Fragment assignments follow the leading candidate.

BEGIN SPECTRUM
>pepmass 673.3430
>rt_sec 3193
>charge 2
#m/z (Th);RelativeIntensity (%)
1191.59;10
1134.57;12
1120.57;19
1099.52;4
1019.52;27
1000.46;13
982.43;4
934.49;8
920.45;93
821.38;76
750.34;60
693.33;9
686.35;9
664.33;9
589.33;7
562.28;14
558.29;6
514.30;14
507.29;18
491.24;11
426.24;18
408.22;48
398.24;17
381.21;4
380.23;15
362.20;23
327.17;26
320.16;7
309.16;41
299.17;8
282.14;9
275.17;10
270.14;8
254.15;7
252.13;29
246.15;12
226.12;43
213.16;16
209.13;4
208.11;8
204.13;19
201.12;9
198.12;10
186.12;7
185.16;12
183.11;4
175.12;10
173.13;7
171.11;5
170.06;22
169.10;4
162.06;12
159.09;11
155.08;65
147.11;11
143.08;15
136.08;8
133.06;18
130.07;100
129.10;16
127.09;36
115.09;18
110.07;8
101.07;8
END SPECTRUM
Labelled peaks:
ion	m/z
y(1)	147.11
y(2)	204.13
y(3)	275.17
y(4)	362.20
y(5)	491.24
y(6)	562.28
y(7)	693.33
y(8)	750.34
y(9)	821.38
y(10)	920.45
y(11)	1019.52
y(12)	1120.57
b(2)	155.08
b(3)	226.12
b(4)	327.17
b(5)	426.24
y(1)-H2O	129.10
y(2)-H2O	186.12
b(3)-H2O	208.11
b(4)-H2O	309.16
b(5)-H2O	408.22
b(6)-H2O	507.29
a(2)	127.09
a(3)	198.12
a(4)	299.17
a(5)	398.24
parent-H2O(2+)	664.33
internal-PA	169.10
internal-VA	171.11
internal-TV-CO	173.13
internal-TV-H2O	183.11
internal-TV	201.12
internal-PAT-H2O	252.13
internal-PAT	270.14
Plausible peptides:
#1 GPATVVAGMAESAGK | 99%
Elemental formula: C56H96N16O20S
Share of listed intensity explained: 67%
Bonds covered: 13 of 14
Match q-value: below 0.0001
Protein match: Phosphate acyltransferase (plsX, A1B363)
Taxon: Paracoccus denitrificans

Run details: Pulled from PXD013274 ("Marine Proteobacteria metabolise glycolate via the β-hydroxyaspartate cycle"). The sample under study is from Paracoccus denitrificans PD1222. Experimental condition: strain: PD1222; material: cells; time: mid-exponential phase; extract: SDS lysate, tryptic peptides (SP3). Digestion was done with trypsin. Data acquired on Q Exactive.